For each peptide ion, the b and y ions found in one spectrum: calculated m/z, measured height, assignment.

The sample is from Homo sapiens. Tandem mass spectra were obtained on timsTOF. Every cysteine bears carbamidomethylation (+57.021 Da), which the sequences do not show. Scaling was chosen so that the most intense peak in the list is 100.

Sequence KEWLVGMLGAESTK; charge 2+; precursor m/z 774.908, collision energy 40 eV
258.145 62 b2
335.193 77 y3
444.224 100 b3
464.235 60 y4
535.272 62 y5
557.308 48 b4
592.294 67 y6
656.377 94 b5
705.378 22 y7
713.398 46 b6
836.418 64 y8
844.439 48 b7
893.440 64 y9
957.523 88 b8
992.508 86 y10
1014.544 16 b9
1105.592 70 y11
1291.672 64 y12
1301.656 51 b12

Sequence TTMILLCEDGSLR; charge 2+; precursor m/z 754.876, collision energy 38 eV
334.143 33 b3
432.257 38 y4
447.227 23 b4
547.283 25 y5
560.311 37 b5
673.395 35 b6
676.326 24 y6
833.426 22 b7
836.357 100 y7
949.441 82 y8
1062.525 57 y9
1175.609 32 y10

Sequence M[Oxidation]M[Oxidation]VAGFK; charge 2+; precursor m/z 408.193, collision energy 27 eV
295.078 34 b2
351.203 100 y3
394.146 34 b3
422.240 77 y4
465.184 40 b4
521.308 60 y5
668.344 41 y6

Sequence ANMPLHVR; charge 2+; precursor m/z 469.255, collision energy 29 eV
274.187 97 y2
411.246 61 y3
414.181 46 b4
524.330 34 y4
621.383 100 y5
752.424 54 y6

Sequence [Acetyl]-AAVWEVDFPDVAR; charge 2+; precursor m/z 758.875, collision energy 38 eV
284.160 71 b3
345.224 100 y3
460.251 59 y4
470.240 96 b4
698.351 79 b6
819.400 45 y7
918.468 9 y8
1057.499 60 b9
1233.590 57 y10

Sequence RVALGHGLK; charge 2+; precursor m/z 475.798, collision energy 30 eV
260.197 26 y2
317.218 24 y3
327.214 34 b3
440.298 32 b4
454.277 33 y4
497.319 100 b5
511.299 15 y5
624.383 17 y6
634.378 66 b6
691.400 22 b7
695.420 37 y7
794.488 30 y8
804.484 25 b8

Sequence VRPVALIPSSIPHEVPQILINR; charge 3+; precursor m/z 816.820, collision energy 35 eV
636.419 17 b6
658.378 53 y11^2+
684.411 49 b13^2+
714.920 61 y12^2+
748.933 74 b14^2+
749.503 70 b7
756.473 17 y6
850.478 47 y15^2+
853.525 100 y7
933.588 74 b9
952.594 18 y8
1020.620 42 b10
1081.636 27 y9
1133.704 21 b11
1315.748 38 y11

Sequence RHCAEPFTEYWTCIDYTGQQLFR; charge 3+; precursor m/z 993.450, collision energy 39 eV
564.748 45 b9^2+
646.280 69 b10^2+
654.278 45 b5
691.389 92 y5
739.320 66 b11^2+
748.410 37 y6
789.843 65 b12^2+
898.399 47 b7
999.447 37 b8
1012.521 33 y8
1065.446 48 b16^2+
1115.970 62 b17^2+
1127.548 35 y9
1144.480 45 b18^2+
1163.036 100 y18^2+
1227.557 69 y19^2+
1291.552 22 b10
1400.663 59 y11

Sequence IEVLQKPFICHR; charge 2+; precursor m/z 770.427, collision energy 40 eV
243.134 86 b2
312.178 81 y2
342.202 100 b3
455.286 67 b4
472.209 53 y3
583.345 69 b5
711.440 23 b6
732.361 58 y5
808.493 79 b7
829.414 94 y6
955.561 19 b8
957.509 79 y7
1085.567 40 y8
1198.651 59 y9
1297.720 21 y10